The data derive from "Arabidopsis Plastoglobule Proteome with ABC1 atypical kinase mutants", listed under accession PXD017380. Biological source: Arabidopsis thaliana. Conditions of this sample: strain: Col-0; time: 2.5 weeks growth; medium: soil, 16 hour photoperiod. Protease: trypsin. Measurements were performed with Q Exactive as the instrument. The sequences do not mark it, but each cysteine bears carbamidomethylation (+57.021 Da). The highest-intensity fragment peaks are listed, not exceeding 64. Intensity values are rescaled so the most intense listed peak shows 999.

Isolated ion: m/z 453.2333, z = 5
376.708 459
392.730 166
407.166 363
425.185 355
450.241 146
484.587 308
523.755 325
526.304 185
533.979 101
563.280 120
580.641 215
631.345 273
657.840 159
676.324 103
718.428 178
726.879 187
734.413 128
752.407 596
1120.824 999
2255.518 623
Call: HDATVSTVHAFTKDPEHITR
ID confidence: 90%
Cleavages seen: 5 of 19
Observed mass: 2261.130 Da
Order not fixed by the main ion series: H1-T4, V5-V8, A10-D14, P15-E16, H17-R20
Peak annotations: 526.304 y4; 752.407 y6; 376.708 y6²⁺; 657.840 y11²⁺; 484.587 y12³⁺; 425.185 b4; 407.166 b4-H2O